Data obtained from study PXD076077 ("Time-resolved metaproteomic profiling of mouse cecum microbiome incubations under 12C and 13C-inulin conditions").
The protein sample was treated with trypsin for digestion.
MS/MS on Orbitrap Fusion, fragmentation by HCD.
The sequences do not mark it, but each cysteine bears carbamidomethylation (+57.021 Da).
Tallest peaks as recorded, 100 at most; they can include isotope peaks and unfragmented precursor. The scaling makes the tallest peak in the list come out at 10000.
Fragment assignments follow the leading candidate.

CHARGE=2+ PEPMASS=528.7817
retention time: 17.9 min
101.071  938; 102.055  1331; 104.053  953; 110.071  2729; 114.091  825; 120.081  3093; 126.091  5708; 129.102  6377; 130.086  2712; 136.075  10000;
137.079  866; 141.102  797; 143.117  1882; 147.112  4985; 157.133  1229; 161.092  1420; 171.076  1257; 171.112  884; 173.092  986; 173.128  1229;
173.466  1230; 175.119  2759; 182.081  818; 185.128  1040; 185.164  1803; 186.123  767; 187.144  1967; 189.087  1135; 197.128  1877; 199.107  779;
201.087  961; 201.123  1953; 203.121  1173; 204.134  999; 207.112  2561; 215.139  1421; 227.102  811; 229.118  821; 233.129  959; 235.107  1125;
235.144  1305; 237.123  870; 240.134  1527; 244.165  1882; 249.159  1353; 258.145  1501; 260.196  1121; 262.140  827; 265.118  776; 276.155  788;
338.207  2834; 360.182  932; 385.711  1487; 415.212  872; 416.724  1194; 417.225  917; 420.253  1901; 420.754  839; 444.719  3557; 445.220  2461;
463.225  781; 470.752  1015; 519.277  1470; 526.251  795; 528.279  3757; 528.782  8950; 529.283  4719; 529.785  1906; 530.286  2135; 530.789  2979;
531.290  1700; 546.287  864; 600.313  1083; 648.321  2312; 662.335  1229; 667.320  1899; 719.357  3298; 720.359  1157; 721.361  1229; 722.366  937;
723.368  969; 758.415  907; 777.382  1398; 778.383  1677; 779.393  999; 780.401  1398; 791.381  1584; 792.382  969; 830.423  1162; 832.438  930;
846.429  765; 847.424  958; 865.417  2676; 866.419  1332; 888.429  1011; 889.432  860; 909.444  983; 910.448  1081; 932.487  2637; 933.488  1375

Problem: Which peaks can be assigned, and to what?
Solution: 101.07 immonium Q, 102.06 immonium E, 129.10 y1-H2O, 130.09 y1-NH3, 147.11 y1, 197.13 a2, 207.11 b2-H2O, 262.14 y2, 338.21 b3, 360.18 y6^2+, 416.72 y7^2+, 417.23 y7^2+ M+1, 519.28 y4, 528.78 precursor^2+, 529.28 precursor^2+ M+1, 529.79 precursor^2+ M+2, 530.29 precursor^2+ M+3, 648.32 y5, 719.36 y6, 720.36 y6 M+1, 832.44 y7, 910.45 b8

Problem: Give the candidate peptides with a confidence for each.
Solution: [Gln->pyro-Glu]-QILAEEKDK (0.99)

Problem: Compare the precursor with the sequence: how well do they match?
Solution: Calc. m/z 528.7822, error -1.0 ppm.